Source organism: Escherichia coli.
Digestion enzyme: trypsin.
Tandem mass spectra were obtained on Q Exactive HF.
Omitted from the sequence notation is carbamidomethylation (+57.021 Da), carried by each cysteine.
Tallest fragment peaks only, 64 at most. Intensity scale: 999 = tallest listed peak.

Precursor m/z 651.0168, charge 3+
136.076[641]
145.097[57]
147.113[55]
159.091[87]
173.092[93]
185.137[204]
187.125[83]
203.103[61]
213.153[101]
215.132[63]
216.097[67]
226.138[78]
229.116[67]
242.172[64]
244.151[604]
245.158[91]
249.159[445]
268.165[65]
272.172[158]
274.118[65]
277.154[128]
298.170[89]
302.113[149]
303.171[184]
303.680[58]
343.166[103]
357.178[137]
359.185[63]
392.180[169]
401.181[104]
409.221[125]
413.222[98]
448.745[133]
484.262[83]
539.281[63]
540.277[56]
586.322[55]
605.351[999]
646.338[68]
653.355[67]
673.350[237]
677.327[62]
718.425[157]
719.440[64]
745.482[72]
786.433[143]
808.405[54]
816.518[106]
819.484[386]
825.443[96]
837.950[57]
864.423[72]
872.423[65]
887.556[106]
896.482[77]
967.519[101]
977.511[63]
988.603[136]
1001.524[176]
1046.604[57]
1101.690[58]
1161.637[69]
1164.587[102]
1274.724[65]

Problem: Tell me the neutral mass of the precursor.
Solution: 1950.029 Da, obtained as 3 × (m/z − 1.00728).

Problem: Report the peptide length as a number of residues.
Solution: The peptide is 16 residues long.

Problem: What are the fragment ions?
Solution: y2 (272.172), y5 (605.351), y6 (718.425), y7 (819.484), y9 (1046.604), y10 (1161.637), y11 (1274.724), y14 2+ (837.950), b2 (277.154), b3 (392.180), b5 (677.327), a2 (249.159), LD internal (229.116), DW-CO internal (274.118), DW internal (302.113), DWV internal (401.181), imm(Y) (136.076), imm(W) (159.091)

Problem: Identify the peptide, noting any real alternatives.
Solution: LYDWVLDNITIPVHPR
Estimated confidence: very strong
Alternatives: -